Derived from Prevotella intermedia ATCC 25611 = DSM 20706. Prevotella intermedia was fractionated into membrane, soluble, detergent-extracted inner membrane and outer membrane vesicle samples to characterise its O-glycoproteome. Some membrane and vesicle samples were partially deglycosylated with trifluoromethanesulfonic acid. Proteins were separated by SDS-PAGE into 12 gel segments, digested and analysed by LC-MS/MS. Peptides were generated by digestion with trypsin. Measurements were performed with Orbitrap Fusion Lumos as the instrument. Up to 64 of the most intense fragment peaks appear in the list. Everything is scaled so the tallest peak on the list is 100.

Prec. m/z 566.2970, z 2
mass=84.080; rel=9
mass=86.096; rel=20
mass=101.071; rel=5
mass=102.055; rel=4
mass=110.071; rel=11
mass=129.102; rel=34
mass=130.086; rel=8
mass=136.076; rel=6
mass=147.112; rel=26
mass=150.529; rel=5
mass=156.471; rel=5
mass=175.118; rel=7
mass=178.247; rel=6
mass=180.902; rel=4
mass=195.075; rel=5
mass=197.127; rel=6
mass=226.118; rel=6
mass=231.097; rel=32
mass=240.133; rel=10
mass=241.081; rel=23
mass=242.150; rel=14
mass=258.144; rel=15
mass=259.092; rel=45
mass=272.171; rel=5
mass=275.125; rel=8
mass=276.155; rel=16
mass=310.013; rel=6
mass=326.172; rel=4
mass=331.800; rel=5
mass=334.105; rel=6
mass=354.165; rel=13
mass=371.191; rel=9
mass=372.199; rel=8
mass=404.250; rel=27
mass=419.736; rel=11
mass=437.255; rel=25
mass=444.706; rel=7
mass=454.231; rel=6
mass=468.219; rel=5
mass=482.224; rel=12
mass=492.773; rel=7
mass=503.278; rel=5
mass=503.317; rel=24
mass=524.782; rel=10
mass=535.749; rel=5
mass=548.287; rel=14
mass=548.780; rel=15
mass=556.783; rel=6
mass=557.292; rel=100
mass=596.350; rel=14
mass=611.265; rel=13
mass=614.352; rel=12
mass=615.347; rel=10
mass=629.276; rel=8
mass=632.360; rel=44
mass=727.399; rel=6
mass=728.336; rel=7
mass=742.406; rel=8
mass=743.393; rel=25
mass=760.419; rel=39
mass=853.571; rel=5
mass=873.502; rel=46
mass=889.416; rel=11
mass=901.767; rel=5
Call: EELQEVKEK (99%)
Mods: none; Calculated mass: 1130.5819 Da; Neutral mass: 1130.579 Da
Fragment annotation:
mass=84.080; rel=9; assignment=immonium K-NH3
mass=86.096; rel=20; assignment=immonium L/I
mass=101.071; rel=5; assignment=immonium Q
mass=102.055; rel=4; assignment=a1
mass=110.071; rel=11; assignment=?
mass=129.102; rel=34; assignment=y1-H2O
mass=130.086; rel=8; assignment=y1-NH3
mass=136.076; rel=6; assignment=?
mass=147.112; rel=26; assignment=y1
mass=150.529; rel=5; assignment=?
mass=156.471; rel=5; assignment=?
mass=175.118; rel=7; assignment=?
mass=178.247; rel=6; assignment=?
mass=180.902; rel=4; assignment=?
mass=195.075; rel=5; assignment=?
mass=197.127; rel=6; assignment=?
mass=226.118; rel=6; assignment=?
mass=231.097; rel=32; assignment=a2
mass=240.133; rel=10; assignment=?
mass=241.081; rel=23; assignment=b2-H2O
mass=242.150; rel=14; assignment=internal-LQ
mass=258.144; rel=15; assignment=y2-H2O
mass=259.092; rel=45; assignment=b2
mass=272.171; rel=5; assignment=?
mass=275.125; rel=8; assignment=?
mass=276.155; rel=16; assignment=y2
mass=310.013; rel=6; assignment=?
mass=326.172; rel=4; assignment=?
mass=331.800; rel=5; assignment=?
mass=334.105; rel=6; assignment=?
mass=354.165; rel=13; assignment=b3-H2O
mass=371.191; rel=9; assignment=internal-ELQ
mass=372.199; rel=8; assignment=y6-NH3^2
mass=404.250; rel=27; assignment=y3
mass=419.736; rel=11; assignment=?
mass=437.255; rel=25; assignment=y7^2
mass=444.706; rel=7; assignment=?
mass=454.231; rel=6; assignment=?
mass=468.219; rel=5; assignment=?
mass=482.224; rel=12; assignment=b4-H2O
mass=492.773; rel=7; assignment=y8-H2O^2
mass=503.278; rel=5; assignment=?
mass=503.317; rel=24; assignment=y4
mass=524.782; rel=10; assignment=?
mass=535.749; rel=5; assignment=?
mass=548.287; rel=14; assignment=?
mass=548.780; rel=15; assignment=?
mass=556.783; rel=6; assignment=?
mass=557.292; rel=100; assignment=parent-H2O^2
mass=596.350; rel=14; assignment=?
mass=611.265; rel=13; assignment=b5-H2O
mass=614.352; rel=12; assignment=y5-H2O
mass=615.347; rel=10; assignment=?
mass=629.276; rel=8; assignment=b5
mass=632.360; rel=44; assignment=y5
mass=727.399; rel=6; assignment=?
mass=728.336; rel=7; assignment=?
mass=742.406; rel=8; assignment=y6-H2O
mass=743.393; rel=25; assignment=y6-NH3
mass=760.419; rel=39; assignment=y6
mass=853.571; rel=5; assignment=?
mass=873.502; rel=46; assignment=y7
mass=889.416; rel=11; assignment=?
mass=901.767; rel=5; assignment=?